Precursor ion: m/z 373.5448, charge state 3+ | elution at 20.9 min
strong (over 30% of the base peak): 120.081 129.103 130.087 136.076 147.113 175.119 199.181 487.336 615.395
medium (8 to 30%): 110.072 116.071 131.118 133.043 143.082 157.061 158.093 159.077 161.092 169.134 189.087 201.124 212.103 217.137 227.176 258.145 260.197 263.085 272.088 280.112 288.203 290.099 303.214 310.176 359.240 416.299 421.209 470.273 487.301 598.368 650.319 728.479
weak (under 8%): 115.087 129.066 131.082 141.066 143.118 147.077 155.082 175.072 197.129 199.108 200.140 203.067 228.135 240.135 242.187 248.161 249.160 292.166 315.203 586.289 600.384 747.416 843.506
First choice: TSSDLQALRK (prob. 99%)
Mods: none
Molecular formula: C46H83N15O17
Precursor mass error: +3.1 ppm
Intensity explained: 42%
Bond coverage: 8 of 9
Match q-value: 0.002
Protein: Coiled-coil domain-containing protein 39 (Ccdc39, Q9D5Y1)
Annotation: y1-H2O = 129.103, y1-NH3 = 130.087, y1 = 147.113, a2 = 161.092, b2 = 189.087, y3-NH3(2+) = 200.140, SSD-H2O internal = 272.088, SSD internal = 290.099, y2 = 303.214, y3 = 416.299, y4 = 487.336, y5-NH3 = 598.368, y5 = 615.395, y6 = 728.479, y7 = 843.506

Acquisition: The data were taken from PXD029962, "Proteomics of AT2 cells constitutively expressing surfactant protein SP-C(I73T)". The biological source of the sample is Mus musculus. The digesting enzyme was trypsin. Instrument: Q Exactive HF (fragmentation by HCD).